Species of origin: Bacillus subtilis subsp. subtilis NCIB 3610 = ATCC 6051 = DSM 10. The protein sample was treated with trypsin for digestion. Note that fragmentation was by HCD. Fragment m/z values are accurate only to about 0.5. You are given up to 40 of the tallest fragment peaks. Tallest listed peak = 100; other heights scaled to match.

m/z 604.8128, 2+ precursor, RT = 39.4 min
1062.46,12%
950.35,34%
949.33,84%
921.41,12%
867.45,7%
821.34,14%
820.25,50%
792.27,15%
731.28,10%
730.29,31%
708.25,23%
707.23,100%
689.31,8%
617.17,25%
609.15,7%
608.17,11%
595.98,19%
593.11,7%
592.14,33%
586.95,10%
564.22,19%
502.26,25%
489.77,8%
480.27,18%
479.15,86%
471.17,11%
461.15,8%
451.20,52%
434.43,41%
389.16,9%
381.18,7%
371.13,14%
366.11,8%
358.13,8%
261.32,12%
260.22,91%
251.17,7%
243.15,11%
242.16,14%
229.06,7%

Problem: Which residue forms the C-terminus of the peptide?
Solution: K (lysine).

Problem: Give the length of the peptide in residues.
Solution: 10 residues.

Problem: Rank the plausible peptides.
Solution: [Gln->pyro-Glu]-QTEHLDLELK
Assignment confidence: 0.99

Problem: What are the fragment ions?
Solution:
- 260.22: y2
- 389.16: y3
- 502.26: y4
- 617.17: y5
- 730.29: y6
- 366.11: y6++
- 867.45: y7
- 434.43: y7++
- 479.15: b4
- 592.14: b5
- 707.23: b6
- 820.25: b7
- 949.33: b8
- 1062.46: b9
- 242.16: y2-H2O
- 371.13: y3-H2O
- 489.77: y8-H2O++
- 461.15: b4-H2O
- 689.31: b6-H2O
- 564.22: a5
- 792.27: a7
- 595.98: prec-H2O++
- 480.27: b4 iso1
- 593.11: b5 iso1
- 708.25: b6 iso1
- 731.28: y6 iso1
- 821.34: b7 iso1
- 950.35: b8 iso1

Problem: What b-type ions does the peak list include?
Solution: b4, b5, b6, b7, b8 and b9.

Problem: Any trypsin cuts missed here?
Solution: Missed sites: 0.

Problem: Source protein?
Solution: Phosphoglucomutase (pgcA, P18159), residues 12 to 21.

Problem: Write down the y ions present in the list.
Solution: y2, y3, y4, y5, y6 and y7.